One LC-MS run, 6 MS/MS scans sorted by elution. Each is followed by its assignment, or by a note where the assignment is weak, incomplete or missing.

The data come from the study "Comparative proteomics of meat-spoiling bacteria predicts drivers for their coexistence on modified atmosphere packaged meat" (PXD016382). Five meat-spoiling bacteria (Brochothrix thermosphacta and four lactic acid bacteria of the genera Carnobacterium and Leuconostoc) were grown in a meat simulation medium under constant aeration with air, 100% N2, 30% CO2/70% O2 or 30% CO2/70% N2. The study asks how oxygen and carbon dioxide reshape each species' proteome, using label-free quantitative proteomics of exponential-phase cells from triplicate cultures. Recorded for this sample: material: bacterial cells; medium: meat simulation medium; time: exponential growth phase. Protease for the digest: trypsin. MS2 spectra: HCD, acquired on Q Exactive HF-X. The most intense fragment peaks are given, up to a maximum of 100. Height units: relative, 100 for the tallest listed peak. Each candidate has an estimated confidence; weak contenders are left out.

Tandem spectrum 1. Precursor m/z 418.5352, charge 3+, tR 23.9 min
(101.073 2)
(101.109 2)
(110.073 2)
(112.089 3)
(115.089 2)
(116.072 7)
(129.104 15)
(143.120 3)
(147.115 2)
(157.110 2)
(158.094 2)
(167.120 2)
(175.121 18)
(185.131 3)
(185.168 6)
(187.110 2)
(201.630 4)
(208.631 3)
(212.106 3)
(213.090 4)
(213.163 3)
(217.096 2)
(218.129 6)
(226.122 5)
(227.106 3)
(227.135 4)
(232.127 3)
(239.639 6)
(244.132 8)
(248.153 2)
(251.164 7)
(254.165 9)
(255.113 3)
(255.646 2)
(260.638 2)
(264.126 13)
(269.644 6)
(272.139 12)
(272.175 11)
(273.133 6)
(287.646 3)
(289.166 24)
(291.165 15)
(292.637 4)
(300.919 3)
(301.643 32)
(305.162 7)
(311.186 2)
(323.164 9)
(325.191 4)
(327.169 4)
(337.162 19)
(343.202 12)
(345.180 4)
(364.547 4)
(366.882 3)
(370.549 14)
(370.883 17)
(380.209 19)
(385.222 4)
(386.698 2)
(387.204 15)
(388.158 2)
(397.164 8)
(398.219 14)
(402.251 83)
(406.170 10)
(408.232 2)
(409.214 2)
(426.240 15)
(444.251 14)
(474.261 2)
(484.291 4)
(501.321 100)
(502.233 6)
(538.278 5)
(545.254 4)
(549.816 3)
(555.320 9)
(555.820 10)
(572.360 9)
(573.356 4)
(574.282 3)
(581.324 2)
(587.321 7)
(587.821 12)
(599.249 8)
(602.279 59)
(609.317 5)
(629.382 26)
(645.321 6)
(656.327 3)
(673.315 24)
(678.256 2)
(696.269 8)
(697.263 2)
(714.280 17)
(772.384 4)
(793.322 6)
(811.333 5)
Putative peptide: KDVT[-18.0106]PDNDDRP
Confidence: speculative
Runners-up: KDVTPD[-18.0106]NDDRP [speculative]
Too few site-determining ions to place the modification firmly.
Assigned peaks under the best match:
y6-NH3+: 714.280
b4+: 426.240
y3+: 387.204
b3+: 343.202
y2+: 272.175
y7-NH3++: 406.170
y2-H2O+: 254.165
y5-NH3+: 599.249
b2+: 244.132
y1+: 116.072
y4+: 502.233
b2-H2O+: 226.122
y7-NH3+: 811.333
b3-H2O+: 325.191
R-NH3 immonium: 112.089
b2-NH3+: 227.106
b4-NH3+: 409.214
b4-H2O+: 408.232
a1+: 101.109

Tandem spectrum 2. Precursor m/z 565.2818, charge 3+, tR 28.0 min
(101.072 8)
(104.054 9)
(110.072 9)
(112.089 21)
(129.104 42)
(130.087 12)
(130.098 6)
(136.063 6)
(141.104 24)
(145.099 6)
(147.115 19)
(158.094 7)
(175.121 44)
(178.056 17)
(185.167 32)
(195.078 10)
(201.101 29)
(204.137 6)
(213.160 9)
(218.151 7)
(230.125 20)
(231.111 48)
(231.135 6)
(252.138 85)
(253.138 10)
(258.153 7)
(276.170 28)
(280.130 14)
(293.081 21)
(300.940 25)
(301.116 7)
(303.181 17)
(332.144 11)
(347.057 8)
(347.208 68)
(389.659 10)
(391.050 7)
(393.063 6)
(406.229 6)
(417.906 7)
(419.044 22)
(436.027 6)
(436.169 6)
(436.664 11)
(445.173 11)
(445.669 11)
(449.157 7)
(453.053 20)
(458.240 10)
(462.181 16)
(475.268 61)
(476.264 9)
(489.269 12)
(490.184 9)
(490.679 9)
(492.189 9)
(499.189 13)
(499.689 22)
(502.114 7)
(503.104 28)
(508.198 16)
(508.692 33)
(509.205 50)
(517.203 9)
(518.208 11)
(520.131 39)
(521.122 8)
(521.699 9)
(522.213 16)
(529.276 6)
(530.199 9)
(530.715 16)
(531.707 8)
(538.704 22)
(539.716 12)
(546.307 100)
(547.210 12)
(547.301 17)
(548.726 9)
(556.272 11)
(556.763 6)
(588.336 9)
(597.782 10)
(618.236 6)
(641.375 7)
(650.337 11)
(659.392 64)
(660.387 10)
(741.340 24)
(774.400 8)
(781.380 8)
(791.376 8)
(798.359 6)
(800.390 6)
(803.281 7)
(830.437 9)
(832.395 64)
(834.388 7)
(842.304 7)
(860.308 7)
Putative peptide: IVTADGTTHNYN[+0.9840]TTGK
Confidence: speculative
Runners-up: IVTADGTTHN[+0.9840]YNTTGK [speculative]
Too few site-determining ions to place the modification firmly.
Assigned peaks under the best match:
y1-H2O+: 129.104
a2+: 185.167
y14++: 741.340
y1+: 147.115
y1-NH3+: 130.087
y11++: 597.782
b2+: 213.160
H immonium: 110.072
y4+: 406.229
y2+: 204.137
y7+: 798.359

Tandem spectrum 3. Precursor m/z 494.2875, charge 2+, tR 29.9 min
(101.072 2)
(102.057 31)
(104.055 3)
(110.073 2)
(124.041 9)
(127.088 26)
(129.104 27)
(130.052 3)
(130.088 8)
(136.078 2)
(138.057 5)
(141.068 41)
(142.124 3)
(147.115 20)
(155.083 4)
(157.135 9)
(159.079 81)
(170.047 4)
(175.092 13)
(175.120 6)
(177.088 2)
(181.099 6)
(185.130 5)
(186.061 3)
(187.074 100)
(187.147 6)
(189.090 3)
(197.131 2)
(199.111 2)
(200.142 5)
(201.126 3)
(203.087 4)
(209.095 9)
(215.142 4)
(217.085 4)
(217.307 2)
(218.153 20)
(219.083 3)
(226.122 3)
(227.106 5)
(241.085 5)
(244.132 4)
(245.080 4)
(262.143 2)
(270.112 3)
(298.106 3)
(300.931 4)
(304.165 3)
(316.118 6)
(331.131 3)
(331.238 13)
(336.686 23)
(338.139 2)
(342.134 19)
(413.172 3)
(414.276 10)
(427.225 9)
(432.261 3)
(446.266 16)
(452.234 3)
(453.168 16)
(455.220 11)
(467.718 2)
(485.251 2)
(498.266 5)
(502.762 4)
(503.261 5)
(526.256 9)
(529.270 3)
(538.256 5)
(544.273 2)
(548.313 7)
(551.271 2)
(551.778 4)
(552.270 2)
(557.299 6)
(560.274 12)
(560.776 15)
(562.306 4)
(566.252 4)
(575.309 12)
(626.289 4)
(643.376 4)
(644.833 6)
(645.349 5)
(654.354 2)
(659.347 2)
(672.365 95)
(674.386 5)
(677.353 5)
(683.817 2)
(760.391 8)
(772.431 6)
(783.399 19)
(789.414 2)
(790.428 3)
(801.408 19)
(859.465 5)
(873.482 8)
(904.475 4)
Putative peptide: ITETQPGIK selected as M+1
Confidence: fair
Assigned peaks:
E immonium: 102.057
y1-H2O+: 129.104
y1+: 147.115
y4+: 414.276
b4-H2O+: 427.225
y8+: 873.482
y1-NH3+: 130.088
y7+: 772.431
a2+: 187.147
b2+: 215.142
b2-H2O+: 197.131
Q immonium: 101.072

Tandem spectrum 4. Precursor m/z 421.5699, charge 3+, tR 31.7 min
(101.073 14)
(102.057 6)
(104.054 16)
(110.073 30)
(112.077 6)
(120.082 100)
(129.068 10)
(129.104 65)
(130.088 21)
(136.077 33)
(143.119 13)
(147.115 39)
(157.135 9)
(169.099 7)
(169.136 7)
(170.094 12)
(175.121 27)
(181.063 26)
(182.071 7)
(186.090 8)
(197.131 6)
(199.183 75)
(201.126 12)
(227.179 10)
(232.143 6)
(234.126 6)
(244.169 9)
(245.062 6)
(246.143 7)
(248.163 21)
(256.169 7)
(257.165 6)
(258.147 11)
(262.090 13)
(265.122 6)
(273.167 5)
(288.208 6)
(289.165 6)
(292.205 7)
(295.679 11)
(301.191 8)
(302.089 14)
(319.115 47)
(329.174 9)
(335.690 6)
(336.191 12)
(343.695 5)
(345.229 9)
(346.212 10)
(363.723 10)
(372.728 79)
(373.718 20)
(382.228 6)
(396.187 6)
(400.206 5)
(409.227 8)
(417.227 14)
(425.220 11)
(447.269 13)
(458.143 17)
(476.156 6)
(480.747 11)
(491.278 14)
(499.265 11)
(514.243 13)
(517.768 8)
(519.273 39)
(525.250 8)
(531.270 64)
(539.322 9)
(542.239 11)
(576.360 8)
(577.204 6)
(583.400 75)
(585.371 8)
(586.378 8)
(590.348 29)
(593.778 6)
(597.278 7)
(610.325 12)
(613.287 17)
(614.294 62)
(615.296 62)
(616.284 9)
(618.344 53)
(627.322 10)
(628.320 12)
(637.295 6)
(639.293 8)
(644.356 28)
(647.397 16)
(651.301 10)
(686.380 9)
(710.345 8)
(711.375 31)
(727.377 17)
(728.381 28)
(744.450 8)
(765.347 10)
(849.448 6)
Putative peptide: GRGTFVINQNR selected as M+1
Confidence: firm
Modified residues: none
Theoretical neutral mass: 1260.6687 Da
Intensity explained: 23%
Bonds covered: 6 of 10
Residues whose order the peaks leave open: G1-F5
Assigned peaks:
F immonium: 120.082
y4+: 531.270
b6+: 618.344
b5+: 519.273
a6+: 590.348
y5+: 644.356
y1+: 175.121
a5+: 491.278
Q immonium: 101.073
y3+: 417.227
y4-NH3+: 514.243
y2+: 289.165

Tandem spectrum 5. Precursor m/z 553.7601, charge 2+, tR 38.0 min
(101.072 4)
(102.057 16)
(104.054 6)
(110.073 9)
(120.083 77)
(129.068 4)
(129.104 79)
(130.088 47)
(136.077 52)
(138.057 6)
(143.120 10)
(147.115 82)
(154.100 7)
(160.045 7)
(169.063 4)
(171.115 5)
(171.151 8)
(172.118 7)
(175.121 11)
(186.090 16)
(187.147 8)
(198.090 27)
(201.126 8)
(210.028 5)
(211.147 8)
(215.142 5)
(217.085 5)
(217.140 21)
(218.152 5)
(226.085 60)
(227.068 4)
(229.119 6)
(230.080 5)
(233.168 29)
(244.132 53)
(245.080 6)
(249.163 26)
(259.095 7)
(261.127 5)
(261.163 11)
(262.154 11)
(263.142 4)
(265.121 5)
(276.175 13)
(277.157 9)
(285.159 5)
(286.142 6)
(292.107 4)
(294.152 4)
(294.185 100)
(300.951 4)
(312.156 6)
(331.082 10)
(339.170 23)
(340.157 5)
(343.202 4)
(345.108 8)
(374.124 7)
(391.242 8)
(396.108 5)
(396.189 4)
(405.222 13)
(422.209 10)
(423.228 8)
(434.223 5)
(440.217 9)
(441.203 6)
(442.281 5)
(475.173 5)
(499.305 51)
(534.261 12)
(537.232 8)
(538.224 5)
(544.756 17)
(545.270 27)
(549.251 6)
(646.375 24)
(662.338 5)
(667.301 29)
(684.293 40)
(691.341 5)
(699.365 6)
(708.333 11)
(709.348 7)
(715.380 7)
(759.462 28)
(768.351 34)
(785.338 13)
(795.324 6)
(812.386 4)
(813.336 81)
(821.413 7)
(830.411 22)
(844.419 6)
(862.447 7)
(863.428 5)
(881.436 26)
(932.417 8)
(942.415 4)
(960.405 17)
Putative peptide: QD[-18.0106]LTDEEFK
Confidence: good
Modified residues: dehydration on D2
Theoretical neutral mass: 1105.4928 Da
Precursor mass error: +11.6 ppm
Intensity explained: 58%
Bonds covered: 6 of 8
Residues whose order the peaks leave open: Q1-D2, D5-E6
Assigned peaks:
y2+: 294.185
y1+: 147.115
b7+: 813.336
y1-H2O+: 129.104
F immonium: 120.083
b2+: 226.085
y1-NH3+: 130.088
b6+: 684.293
y6+: 768.351
y5+: 667.301
a2+: 198.090
y7+: 881.436
b3+: 339.170
b8+: 960.405
parent-H2O++: 544.756
E immonium: 102.057
a7+: 785.338
y2-H2O+: 276.175
y3-H2O+: 405.222
y4-H2O+: 534.261
b4-H2O+: 422.209
b4+: 440.217
y2-NH3+: 277.157
int(LT-CO): 187.147
y3+: 423.228
b5-H2O+: 537.232
a8+: 932.417
int(DEE): 374.124
int(EE): 259.095
b7-H2O+: 795.324
int(DE): 245.080
int(LT): 215.142
int(TD): 217.085
int(TDEE): 475.173
y7-H2O+: 863.428
b5-NH3+: 538.224
int(DE-H2O): 227.068
a1+: 101.072

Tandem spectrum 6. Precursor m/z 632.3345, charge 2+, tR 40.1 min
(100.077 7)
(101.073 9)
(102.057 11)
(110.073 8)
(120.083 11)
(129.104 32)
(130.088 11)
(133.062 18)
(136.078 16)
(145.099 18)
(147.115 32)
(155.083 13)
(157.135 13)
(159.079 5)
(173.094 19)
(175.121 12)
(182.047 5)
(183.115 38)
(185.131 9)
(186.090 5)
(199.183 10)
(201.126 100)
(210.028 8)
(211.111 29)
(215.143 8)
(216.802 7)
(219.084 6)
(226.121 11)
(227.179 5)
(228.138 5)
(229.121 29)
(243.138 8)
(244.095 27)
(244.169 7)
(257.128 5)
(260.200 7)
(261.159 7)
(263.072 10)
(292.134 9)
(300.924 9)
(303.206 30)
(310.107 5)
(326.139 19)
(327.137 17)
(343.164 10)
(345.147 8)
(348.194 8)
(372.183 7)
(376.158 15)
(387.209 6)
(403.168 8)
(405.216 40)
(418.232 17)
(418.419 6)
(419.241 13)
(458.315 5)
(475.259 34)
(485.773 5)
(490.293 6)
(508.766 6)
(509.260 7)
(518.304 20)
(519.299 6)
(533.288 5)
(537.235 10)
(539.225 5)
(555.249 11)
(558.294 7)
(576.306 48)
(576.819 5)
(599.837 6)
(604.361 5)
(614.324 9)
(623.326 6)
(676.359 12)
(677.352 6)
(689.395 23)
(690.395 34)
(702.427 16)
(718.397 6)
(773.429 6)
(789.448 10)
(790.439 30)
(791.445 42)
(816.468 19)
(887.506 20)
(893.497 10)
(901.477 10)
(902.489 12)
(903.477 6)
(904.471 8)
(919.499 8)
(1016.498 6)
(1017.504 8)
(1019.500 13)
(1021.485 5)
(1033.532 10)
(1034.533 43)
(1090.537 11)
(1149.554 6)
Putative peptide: LDM[+15.9949]ANALLGSNK selected as M+1
Confidence: firm
Modified residues: oxidation on M3
Theoretical neutral mass: 1261.6336 Da
Intensity explained: 32%
Bonds covered: 9 of 11
Residues whose order the peaks leave open: L1-D2, A6-L7
Assigned peaks:
a2+: 201.126
y10+: 1034.533
y4+: 405.216
y1-H2O+: 129.104
y1+: 147.115
b2-H2O+: 211.111
b2+: 229.121
y5+: 518.304
y9+: 887.506
y8+: 816.468
y7+: 702.427
b3+: 376.158
y1-NH3+: 130.088
y3+: 348.194
y2+: 261.159
y10-NH3++: 509.260
parent-CH4SO++: 599.837
y4-H2O+: 387.209
y10-H2O++: 508.766
int(ANA): 257.128